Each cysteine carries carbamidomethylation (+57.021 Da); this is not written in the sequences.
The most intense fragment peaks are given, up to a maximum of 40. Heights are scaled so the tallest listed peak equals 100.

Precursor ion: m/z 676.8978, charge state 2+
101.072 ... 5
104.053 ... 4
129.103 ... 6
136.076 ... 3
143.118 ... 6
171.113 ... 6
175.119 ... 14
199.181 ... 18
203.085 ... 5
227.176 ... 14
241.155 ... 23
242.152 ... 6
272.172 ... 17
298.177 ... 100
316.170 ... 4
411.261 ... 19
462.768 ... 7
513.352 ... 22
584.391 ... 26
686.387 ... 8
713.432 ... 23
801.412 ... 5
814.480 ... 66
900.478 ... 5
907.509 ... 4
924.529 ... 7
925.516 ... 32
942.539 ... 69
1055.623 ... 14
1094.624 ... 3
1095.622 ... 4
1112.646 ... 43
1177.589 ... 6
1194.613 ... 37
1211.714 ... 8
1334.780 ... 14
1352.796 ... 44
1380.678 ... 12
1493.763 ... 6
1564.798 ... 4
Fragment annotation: 175.12 -> y1 +R; 513.35 -> y4 +PLK; 584.39 -> y5 +A; 713.43 -> y6 +E; 814.48 -> y7 +T; 942.54 -> y8 +Q; 1055.62 -> y9 +L; 1112.65 -> y10 +G; 1211.71 -> y11 +V; 241.16 -> b2 +[Formyl]-IV; 298.18 -> b3 +G; 411.26 -> b4 +L; 924.53 -> y8-H2O; 925.52 -> y8-NH3; 462.77 -> y8-H2O++; 1095.62 -> y10-NH3; 1352.80 -> prec; 143.12 -> internal GL-CO; 171.11 -> internal GL; 242.15 -> internal LQ; 101.07 -> imm. Q
Peptide call: [Formyl]-IVGLQTEAPLKR, probability 85% / something else, probability 15%
Molecular formula: C60H105N17O18
Monoisotopic mass: 1351.7823 Da
Explained intensity: 75%
Precursor neutral mass: 1351.781 Da
Residues whose order the peaks leave open: P9-K11

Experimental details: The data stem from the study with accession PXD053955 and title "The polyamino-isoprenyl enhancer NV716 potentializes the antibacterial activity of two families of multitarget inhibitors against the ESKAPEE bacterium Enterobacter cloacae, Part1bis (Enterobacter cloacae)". Sample: Enterobacter cloacae. The proteins were cleaved with trypsin. Tandem mass spectra were obtained on Q Exactive Plus. Processing: isotope clusters collapsed and converted to charge 1; other peaks left as measured.